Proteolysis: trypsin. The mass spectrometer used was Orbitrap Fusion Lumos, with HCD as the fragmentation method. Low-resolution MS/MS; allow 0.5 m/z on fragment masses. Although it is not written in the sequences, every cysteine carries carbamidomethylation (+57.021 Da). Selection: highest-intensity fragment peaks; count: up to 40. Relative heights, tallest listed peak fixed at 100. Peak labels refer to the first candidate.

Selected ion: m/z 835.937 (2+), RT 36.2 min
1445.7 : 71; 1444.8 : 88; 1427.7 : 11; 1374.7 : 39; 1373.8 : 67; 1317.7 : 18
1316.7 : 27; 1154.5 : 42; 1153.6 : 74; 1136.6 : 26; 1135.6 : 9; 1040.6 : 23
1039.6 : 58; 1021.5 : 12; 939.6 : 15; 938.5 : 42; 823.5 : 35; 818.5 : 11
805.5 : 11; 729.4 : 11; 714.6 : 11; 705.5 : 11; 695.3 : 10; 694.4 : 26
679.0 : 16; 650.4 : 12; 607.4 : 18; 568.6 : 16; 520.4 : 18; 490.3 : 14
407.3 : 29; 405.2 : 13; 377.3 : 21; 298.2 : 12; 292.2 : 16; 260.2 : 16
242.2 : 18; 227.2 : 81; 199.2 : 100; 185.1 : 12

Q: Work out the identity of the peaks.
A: 260.2 (y2 +IK); 407.3 (y3 +F); 520.4 (y4 +L); 607.4 (y5 +S); 694.4 (y6 +S); 823.5 (y7 +E); 938.5 (y8 +D); 1039.6 (y9 +T); 1153.6 (y10 +N); 1316.7 (y11 +Y); 1373.8 (y12 +G); 1444.8 (y13 +A); 227.2 (b2 +IL); 298.2 (b3 +A); 242.2 (y2-H2O); 805.5 (y7-H2O); 1021.5 (y9-H2O); 1135.6 (y10-H2O); 1136.6 (y10-NH3); 568.6 (y10-H2O^2); 1427.7 (y13-NH3); 199.2 (a2); 490.3 (a5); 705.5 (a7); 695.3 (y6+i); 939.6 (y8+i); 1040.6 (y9+i); 1154.5 (y10+i); 1317.7 (y11+i); 1374.7 (y12+i); 1445.7 (y13+i)

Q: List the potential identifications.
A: ILAGYNTDESSLFIK - 99%

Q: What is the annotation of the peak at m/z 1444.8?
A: The identity of the m/z 1444.8 peak is y13: the last 13 residues (AGYNTDESSLFIK), charge 1+.

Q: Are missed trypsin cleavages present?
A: Missed cleavages: none.

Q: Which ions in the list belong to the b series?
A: b2 and b3.

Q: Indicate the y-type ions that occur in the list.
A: y2, y3, y4, y5, y6, y7, y8, y9, y10, y11, y12 and y13.